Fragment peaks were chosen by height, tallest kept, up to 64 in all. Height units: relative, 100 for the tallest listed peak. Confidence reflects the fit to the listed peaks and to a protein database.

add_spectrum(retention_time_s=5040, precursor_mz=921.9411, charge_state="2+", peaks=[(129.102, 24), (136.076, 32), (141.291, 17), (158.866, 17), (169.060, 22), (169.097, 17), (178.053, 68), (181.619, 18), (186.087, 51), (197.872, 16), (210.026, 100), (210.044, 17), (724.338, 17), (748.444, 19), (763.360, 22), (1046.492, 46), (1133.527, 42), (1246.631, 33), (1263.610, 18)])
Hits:
- GQYTFLSPWWDDISK - 90%
Modified residues: none
Chemical formula: C88H119N19O25
Calculated monoisotopic mass: 1841.8625 Da
Backbone bonds with an ion: 4 of 14
From protein: Protein kinase domain-containing protein (ASPBRDRAFT_124368, A0A1L9UMA7)
Protein positions: 367-381
Taxon: Aspergillus brasiliensis
Ions assigned: 129.102 [y1-H2O], 136.076 [imm(Y)], 169.060 [b2-NH3], 186.087 [b2], 763.360 [y6], 1046.492 [y8], 1133.527 [y9]

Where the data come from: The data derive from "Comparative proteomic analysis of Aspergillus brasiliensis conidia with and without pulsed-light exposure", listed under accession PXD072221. Species: Aspergillus brasiliensis CBS 101740. Experimental condition: strain: CBS 101740; material: conidia; treatment: untreated control; dose: 0 J/cm2. Digestion: trypsin. Acquisition instrument: Q Exactive HF.